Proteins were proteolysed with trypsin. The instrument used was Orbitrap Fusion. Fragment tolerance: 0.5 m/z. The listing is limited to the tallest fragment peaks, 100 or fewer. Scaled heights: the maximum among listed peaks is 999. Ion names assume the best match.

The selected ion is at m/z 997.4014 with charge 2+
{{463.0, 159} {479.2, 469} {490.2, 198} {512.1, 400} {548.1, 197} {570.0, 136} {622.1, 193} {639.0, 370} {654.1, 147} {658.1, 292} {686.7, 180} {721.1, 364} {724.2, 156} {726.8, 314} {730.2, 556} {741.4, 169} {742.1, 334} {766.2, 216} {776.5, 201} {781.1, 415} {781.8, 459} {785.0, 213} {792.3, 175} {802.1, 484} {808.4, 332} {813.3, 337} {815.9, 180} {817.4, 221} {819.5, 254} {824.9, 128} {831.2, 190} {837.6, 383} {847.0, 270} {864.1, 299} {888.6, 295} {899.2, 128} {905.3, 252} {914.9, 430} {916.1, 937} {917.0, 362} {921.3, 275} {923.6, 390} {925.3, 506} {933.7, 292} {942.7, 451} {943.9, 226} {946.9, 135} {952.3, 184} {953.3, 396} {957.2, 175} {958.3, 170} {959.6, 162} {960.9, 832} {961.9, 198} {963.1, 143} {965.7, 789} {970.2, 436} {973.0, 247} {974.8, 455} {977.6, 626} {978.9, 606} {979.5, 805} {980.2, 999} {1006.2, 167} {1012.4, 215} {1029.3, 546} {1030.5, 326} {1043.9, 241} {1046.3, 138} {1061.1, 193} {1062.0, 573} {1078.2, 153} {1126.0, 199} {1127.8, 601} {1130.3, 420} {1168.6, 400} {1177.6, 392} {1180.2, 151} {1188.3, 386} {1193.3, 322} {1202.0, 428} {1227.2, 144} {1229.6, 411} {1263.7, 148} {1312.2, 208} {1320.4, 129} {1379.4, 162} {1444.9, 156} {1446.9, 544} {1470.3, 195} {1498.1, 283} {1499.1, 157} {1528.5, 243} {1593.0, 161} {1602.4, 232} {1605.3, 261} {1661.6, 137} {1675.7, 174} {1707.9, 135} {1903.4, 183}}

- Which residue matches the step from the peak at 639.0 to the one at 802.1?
  The spacing of 163.1 matches tyrosine (Y), whose residue mass is 163.1.

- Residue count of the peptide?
  17 residues.

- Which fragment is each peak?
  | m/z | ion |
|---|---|
| 479.2 | y4 |
| 622.1 | y5-NH3 |
| 639.0 | y5 |
| 802.1 | y6 |
| 831.2 | y14++ |
| 864.1 | b8 |
| 899.2 | y7-NH3 |
| 916.1 | y7 |
| 917.0 | y7 13C |
| 1012.4 | y8-NH3 |
| 1029.3 | y8 |
| 1078.2 | b10 |
| 1130.3 | y9 |
| 1661.6 | y14 |

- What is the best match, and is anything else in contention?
  AFNGNC(+57.02)EATLNYC(+57.02)GSC(+57.02)R
How sure: 99%

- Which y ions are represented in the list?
  y4, y5, y6, y7, y8, y9 and y14.

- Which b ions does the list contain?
  b8 and b10.

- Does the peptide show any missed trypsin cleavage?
  No missed sites.